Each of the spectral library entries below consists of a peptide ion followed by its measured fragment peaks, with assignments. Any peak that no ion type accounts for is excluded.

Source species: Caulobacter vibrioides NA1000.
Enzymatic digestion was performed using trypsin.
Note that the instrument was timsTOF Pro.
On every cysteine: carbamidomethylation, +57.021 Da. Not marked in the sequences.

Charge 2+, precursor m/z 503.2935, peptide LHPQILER
(251.148) 115 "b2"
(339.203) 24 "int PQI"
(369.708) 12 "y6-NH3(2+)"
(378.224) 61 "y6(2+)"
(417.243) 16 "y3"
(530.329) 66 "y4"
(641.366) 31 "y5-NH3"
(658.385) 32 "y5"
(738.413) 46 "y6-NH3"
(755.439) 999 "y6"
(874.485) 43 "y7-H2O"
(892.496) 87 "y7"
Probability correct: 0.99

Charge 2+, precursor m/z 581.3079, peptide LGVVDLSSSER
(484.278) 140 "b5"
(565.258) 483 "y5"
(678.343) 477 "y6"
(793.366) 999 "y7"
(892.441) 750 "y8"
(1048.527) 360 "y10"
Probability correct: 0.99